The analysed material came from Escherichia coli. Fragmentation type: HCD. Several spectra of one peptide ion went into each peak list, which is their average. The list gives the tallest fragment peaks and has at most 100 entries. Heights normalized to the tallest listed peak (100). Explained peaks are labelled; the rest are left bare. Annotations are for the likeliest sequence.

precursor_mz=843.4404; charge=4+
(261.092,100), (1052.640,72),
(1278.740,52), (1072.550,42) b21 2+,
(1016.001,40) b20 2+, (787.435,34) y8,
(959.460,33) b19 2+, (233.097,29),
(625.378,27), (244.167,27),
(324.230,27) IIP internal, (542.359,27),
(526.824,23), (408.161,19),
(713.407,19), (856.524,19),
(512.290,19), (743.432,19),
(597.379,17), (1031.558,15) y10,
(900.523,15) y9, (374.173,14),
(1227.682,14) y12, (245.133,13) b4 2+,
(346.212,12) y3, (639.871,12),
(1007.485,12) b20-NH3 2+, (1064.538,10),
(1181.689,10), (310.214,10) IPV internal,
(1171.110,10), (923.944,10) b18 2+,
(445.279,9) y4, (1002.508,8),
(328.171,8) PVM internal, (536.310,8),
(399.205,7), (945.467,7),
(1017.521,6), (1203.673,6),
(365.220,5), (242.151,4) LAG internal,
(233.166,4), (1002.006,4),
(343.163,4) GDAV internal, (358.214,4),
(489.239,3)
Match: QFRGQMSAAGFTLAGADHAIIPVMLGDAVVAQK - 0.90
Elemental formula: C149H240N42O43S2
Explained intensity: 34%
Bonds covered: 10 of 32
Stretches of unproven order: Q1-G4, Q5-H18, P22-V23, G26-V29, A31-K33